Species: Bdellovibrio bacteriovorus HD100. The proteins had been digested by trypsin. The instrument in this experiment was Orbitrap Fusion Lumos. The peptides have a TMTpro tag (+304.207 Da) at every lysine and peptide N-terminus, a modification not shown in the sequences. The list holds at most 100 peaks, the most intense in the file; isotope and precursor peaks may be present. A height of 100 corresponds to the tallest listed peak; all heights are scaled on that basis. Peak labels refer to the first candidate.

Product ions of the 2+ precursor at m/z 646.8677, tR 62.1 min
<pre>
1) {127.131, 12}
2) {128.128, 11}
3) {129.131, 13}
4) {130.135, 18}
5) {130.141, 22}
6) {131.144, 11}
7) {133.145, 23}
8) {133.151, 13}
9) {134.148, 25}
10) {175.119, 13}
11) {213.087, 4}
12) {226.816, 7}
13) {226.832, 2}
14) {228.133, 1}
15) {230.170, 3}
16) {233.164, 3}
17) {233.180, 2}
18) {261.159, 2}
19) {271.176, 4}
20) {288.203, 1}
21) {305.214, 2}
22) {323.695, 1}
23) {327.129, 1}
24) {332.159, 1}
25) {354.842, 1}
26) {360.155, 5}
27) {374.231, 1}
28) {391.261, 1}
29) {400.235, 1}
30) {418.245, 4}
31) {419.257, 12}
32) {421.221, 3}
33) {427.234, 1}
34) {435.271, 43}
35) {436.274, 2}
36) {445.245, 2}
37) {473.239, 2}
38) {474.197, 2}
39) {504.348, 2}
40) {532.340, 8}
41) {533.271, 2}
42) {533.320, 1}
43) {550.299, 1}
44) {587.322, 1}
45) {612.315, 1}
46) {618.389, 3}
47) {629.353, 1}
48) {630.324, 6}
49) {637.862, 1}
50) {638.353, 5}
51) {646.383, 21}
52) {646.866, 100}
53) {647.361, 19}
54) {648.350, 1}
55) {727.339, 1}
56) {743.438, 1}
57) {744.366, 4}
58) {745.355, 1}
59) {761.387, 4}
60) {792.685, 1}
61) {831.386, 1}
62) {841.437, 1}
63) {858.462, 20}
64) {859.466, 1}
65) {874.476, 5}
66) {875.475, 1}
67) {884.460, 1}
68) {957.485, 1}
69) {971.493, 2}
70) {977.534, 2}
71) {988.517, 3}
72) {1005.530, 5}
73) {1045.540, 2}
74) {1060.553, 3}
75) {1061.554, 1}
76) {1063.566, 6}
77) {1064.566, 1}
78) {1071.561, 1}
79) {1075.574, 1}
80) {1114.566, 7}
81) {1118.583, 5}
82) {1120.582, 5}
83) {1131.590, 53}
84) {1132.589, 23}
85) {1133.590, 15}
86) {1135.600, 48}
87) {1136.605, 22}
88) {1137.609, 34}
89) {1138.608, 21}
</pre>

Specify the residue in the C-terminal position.
Arginine, symbol R.

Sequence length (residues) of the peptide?
Length: 8 residues.

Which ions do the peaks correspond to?
175.119  y1
288.203  y2
435.271  y3
550.299  y4
761.387  y6
874.476  y7
419.257  b1
532.340  b2
743.438  b4
858.462  b5
1005.530  b6
271.176  y2-NH3
418.245  y3-NH3
533.271  y4-NH3
630.324  y5-NH3
744.366  y6-NH3
629.353  b3-NH3
841.437  b5-NH3
391.261  a1
504.348  a2
618.389  a3
977.534  a6
637.862  prec-H2O²⁺
638.353  prec-NH3²⁺
646.866  prec²⁺
213.087  int PD
228.133  int IN
233.164  int FI-CO
261.159  int FI
327.129  int NPD
360.155  int PDF
473.239  int PDFI
474.197  int NPDF
305.214  cleaved tag
127.131  reporter ion
128.128  reporter ion
129.131  reporter ion
130.135  reporter ion
130.141  reporter ion
131.144  reporter ion
133.145  reporter ion
133.151  reporter ion
134.148  reporter ion
436.274  y3 iso1
859.466  b5 iso1
875.475  y7 iso1

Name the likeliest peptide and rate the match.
{"NINPDFIR": 0.99}

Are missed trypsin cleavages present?
No site was missed.

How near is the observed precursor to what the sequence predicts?
The error is -0.1 ppm, given a calculated m/z of 646.8677.

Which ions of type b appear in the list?
b1, b2, b4, b5 and b6.

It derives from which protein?
Ribonuclease Y 2 (rny2, Q6ML54), residues 281 to 288.